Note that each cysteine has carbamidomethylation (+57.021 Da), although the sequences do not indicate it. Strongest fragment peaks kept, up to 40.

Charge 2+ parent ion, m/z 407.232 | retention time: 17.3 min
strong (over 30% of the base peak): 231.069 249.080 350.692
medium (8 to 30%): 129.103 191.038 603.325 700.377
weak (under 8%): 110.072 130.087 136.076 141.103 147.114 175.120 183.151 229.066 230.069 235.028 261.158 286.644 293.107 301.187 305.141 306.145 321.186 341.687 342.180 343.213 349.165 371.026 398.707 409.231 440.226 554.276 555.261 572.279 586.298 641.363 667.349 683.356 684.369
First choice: LPGRENK
Match confidence: fairly high
Monoisotopic mass: 812.4505 Da | Order not fixed by the main ion series: G3-E5
Interpreted peaks: 147.114 y1; 261.158 y2; 603.325 y5; 700.377 y6; 350.692 y6 2+; 667.349 b6; 129.103 y1-H2O; 130.087 y1-NH3; 586.298 y5-NH3; 683.356 y6-NH3; 341.687 y6-H2O 2+; 342.180 y6-NH3 2+; 183.151 a2; 440.226 int PGRE

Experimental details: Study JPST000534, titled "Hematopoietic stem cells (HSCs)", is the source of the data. Source species: Mus musculus. Experimental condition: material: hematopoietic stem cells. The peptides come from proteins digested with trypsin. The instrument in this experiment was Orbitrap Fusion Lumos.